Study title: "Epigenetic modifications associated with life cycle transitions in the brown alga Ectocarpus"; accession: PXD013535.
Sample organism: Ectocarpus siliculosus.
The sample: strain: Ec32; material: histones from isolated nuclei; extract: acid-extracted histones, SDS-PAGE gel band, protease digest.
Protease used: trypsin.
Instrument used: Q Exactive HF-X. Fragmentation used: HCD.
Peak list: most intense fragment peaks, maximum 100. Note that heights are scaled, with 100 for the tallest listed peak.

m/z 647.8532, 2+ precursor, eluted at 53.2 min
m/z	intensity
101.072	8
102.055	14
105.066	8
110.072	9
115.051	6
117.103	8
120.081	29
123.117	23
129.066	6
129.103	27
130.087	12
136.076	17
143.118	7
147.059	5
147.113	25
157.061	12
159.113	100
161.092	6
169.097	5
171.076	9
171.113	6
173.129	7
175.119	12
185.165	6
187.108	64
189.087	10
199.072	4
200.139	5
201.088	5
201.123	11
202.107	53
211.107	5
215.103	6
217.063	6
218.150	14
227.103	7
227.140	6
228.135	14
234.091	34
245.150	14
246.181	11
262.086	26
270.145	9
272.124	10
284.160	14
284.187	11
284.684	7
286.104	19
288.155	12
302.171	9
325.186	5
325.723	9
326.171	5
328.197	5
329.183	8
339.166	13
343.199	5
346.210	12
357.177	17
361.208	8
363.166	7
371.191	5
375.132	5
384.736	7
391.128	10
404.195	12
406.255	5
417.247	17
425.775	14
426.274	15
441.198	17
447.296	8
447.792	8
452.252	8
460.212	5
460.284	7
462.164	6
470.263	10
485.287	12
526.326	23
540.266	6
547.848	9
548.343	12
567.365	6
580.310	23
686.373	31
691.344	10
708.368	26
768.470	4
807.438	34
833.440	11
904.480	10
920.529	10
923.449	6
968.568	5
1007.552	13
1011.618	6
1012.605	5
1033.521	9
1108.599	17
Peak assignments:
a2	159.11
b2	187.11
y7	807.44
y1-H2O	129.10
y6	708.37
y1	147.11
y5	580.31
b4-H2O	357.18
immonium Y	136.08
y4	417.25
y10	1108.60
int. TSL-H2O	284.16
y2	218.15
y9	1007.55
y3	346.21
y1-NH3	130.09
b3	288.16
y2-NH3	201.12
y6-NH3	691.34
y8	920.53
b5-H2O	470.26
int. TSL	302.17
b3-H2O	270.15
y3-NH3	329.18
immonium Q	101.07
y8-NH3++	452.25
int. QYA	363.17
y3-H2O	328.20
y2-H2O	200.14
b2-H2O	169.10
Top candidate: SVTSLVQYAQAK - 0.99
Modified residues: none
Elemental formula: C57H95N15O19
Calculated monoisotopic mass: 1293.6929 Da
Error: -0.8 ppm
Intensity explained: 42%
Cleavages seen: 10 of 11
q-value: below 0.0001
Protein match: Thioredoxin domain-containing protein (Esi_0013_0200, D8LEE9)
Measured neutral mass: 1293.692 Da